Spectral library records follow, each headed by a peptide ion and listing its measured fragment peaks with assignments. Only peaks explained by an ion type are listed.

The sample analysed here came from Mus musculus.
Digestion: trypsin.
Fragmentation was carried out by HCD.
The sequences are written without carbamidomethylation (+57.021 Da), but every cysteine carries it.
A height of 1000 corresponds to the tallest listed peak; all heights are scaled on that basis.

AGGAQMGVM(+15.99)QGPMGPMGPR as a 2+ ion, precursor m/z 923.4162
1) 101.071 167 <a2>
2) 129.066 174 <b2>
3) 155.082 64 <internal GP>
4) 175.119 106 <y1>
5) 186.087 392 <b3>
6) 200.103 164 <internal AQ>
7) 229.130 322 <a4>
8) 257.124 583 <b4>
9) 260.107 64 <internal QM>
10) 272.172 202 <y2>
11) 276.102 80 <internal M(+15.99)Q>
12) 312.167 107 <y3-NH3>
13) 314.146 180 <internal GGAQ>
14) 317.128 72 <internal QMG>
15) 329.193 340 <y3>
16) 368.156 171 <b5-NH3>
17) 385.183 309 <b5>
18) 388.164 80 <internal GAQM>
19) 435.173 63 <internal MGVM(+15.99)>
20) 516.224 109 <b6>
21) 557.287 342 <y5>
22) 573.244 84 <b7>
23) 614.308 651 <y6>
24) 654.303 87 <b8-H2O>
25) 672.315 95 <b8>
26) 745.347 62 <y7>
27) 842.402 582 <y8>
28) 882.399 74 <y9-NH3>
29) 899.423 1000 <y9>
30) 1010.453 165 <y10-NH3>
31) 1027.481 494 <y10>
32) 1110.518 500 <y11-CH4SO>
33) 1174.517 351 <y11>
34) 1209.587 136 <y12-CH4SO>
35) 1266.609 584 <y13-CH4SO>
36) 1273.588 106 <y12>
37) 1330.608 436 <y13>
38) 1397.651 176 <y14-CH4SO>
39) 1461.644 155 <y14>
How sure: very high

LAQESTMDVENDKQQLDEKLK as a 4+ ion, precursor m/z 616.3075
1) 101.071 497 <Q immonium>
2) 102.055 262 <E immonium>
3) 104.053 521 <M immonium>
4) 129.102 1000 <y1-H2O>
5) 130.086 178 <y1-NH3>
6) 147.113 303 <y1>
7) 157.133 698 <a2>
8) 185.128 425 <b2>
9) 187.108 292 <internal DV-CO>
10) 189.087 122 <internal ST>
11) 200.103 311 <internal AQ>
12) 201.123 140 <internal VE-CO>
13) 215.103 115 <internal DV>
14) 229.118 127 <internal VE>
15) 230.077 183 <internal ND>
16) 230.113 114 <internal QE-CO>
17) 240.098 115 <internal QE-H2O>
18) 247.075 177 <internal MD>
19) 258.108 259 <internal QE>
20) 260.197 299 <y2>
21) 313.187 214 <b3>
22) 329.145 112 <internal AQE>
23) 348.123 132 <internal TMD>
24) 388.292 175 <y3>
25) 442.228 171 <b4>
26) 517.334 369 <y4>
27) 565.332 178 <y9^2>
28) 612.298 141 <b6-H2O>
29) 622.847 151 <y10^2>
30) 632.362 348 <y5>
31) 671.350 118 <y11-NH3^2>
32) 671.853 131 <y11-NH3^2+i>
33) 679.867 422 <y11^2>
34) 735.383 377 <y12-H2O^2>
35) 744.388 485 <y12^2>
36) 793.923 333 <y13^2>
37) 842.925 190 <y14-NH3^2>
38) 851.436 479 <y14^2>
39) 873.504 146 <y7>
40) 876.375 128 <b8>
41) 916.957 181 <y15^2>
42) 984.543 113 <y8-NH3>
43) 1001.565 140 <y8>
How sure: very high

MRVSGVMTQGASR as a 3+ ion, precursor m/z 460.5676
1) 101.071 93 <Q immonium>
2) 104.053 512 <M immonium>
3) 112.087 35 <R-NH3 immonium>
4) 158.092 88 <y1-NH3>
5) 175.119 235 <y1>
6) 186.087 31 <internal QG>
7) 205.101 32 <internal MT-CO>
8) 212.103 40 <internal TQ-H2O>
9) 215.085 65 <internal MT-H2O>
10) 230.113 106 <internal TQ>
11) 233.095 58 <internal MT>
12) 245.124 67 <y2-NH3>
13) 250.632 126 <y5-H2O^2>
14) 262.150 95 <y2>
15) 271.122 164 <b2-NH3>
16) 288.148 47 <b2>
17) 310.161 38 <y6^2>
18) 315.673 19 <b6^2>
19) 333.188 87 <y3>
20) 366.676 29 <y7-H2O^2>
21) 373.183 54 <y4-NH3>
22) 390.209 1000 <y4>
23) 422.712 36 <b8-H2O^2>
24) 431.719 48 <b8^2>
25) 454.562 37 <p-H2O^3>
26) 500.257 77 <y5-H2O>
27) 501.241 224 <y5-NH3>
28) 503.275 42 <a5>
29) 518.268 423 <y5>
30) 531.270 406 <b5>
31) 601.305 31 <y6-H2O>
32) 602.293 37 <y6-NH3>
33) 602.344 562 <a6>
34) 619.315 468 <y6>
35) 630.339 926 <b6>
36) 732.342 64 <y7-H2O>
37) 733.387 190 <a7>
38) 750.355 97 <y7>
39) 761.379 302 <b7>
40) 834.433 63 <a8>
41) 844.416 96 <b8-H2O>
42) 862.426 39 <b8>
How sure: very high